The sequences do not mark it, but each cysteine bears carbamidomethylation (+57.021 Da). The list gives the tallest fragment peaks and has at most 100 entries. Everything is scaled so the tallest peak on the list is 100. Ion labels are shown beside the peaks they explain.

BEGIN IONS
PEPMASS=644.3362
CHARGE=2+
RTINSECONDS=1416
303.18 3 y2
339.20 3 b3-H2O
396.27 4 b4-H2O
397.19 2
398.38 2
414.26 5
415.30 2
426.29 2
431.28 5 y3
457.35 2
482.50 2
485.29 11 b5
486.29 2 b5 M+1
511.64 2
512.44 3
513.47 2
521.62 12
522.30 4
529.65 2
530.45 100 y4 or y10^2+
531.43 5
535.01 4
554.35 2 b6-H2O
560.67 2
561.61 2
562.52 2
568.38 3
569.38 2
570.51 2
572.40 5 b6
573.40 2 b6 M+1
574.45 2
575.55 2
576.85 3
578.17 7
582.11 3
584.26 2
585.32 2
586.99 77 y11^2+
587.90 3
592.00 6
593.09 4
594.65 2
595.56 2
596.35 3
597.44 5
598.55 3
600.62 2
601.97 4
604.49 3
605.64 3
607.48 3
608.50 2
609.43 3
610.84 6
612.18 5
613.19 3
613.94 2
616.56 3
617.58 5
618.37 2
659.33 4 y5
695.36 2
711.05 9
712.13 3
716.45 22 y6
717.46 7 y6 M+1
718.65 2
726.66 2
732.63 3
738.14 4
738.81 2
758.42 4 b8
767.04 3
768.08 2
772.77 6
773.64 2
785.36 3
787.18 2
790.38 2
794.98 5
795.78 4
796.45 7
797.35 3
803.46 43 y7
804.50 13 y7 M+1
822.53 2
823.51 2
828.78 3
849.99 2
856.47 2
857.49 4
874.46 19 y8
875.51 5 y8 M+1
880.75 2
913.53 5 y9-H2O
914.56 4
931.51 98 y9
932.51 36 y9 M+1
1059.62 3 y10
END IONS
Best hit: DLKGASGEVQQR
Estimated confidence: high, 99%
PTMs: none
Chemical formula: C52H90N18O20
Error: -0.0 ppm
Explained intensity: 66%
Cleavages seen: 10 of 11
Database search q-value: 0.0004
Observed mass: 1286.658 Da
Residues whose order the peaks leave open: Q11-R12

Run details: organism=Saccharomyces cerevisiae. Sample details: material: cells; treatment: DSSO crosslinking 2.5 mM; extract: GFP-Trap pull-down. The sample was digested using trypsin. Instrument: LTQ Orbitrap Velos, CID. Low-resolution MS/MS; allow 0.5 m/z on fragment masses.